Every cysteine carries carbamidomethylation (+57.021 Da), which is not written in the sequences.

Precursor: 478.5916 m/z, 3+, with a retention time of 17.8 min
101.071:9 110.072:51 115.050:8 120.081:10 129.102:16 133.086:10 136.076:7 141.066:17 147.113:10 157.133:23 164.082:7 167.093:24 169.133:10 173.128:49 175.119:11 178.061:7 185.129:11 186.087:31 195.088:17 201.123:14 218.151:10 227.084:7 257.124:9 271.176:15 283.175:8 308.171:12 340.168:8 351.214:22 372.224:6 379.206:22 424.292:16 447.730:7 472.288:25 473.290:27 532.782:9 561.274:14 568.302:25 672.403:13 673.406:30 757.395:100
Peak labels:
175.119  y1+
561.274  y6+
757.395  y8+
447.730  y9++
532.782  y11++
568.302  y12++
115.050  b2+
186.087  b3+
308.171  internal LGH
379.206  internal ALGH
110.072  immonium H
Assignment: GGAIALGHPVGASGNR
Certainty: 99%
Monoisotopic mass: 1432.7535 Da | Mass error: -0.4 ppm | Share of listed intensity explained: 40% | Bonds covered: 8 of 15 | Neutral mass: 1432.753 Da | Termini: one end was not made by the enzyme | Stretches of unproven order: L6-G7, P9-V10, G11-N15

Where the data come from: Digestion: trypsin. Acquired on Q Exactive HF with HCD.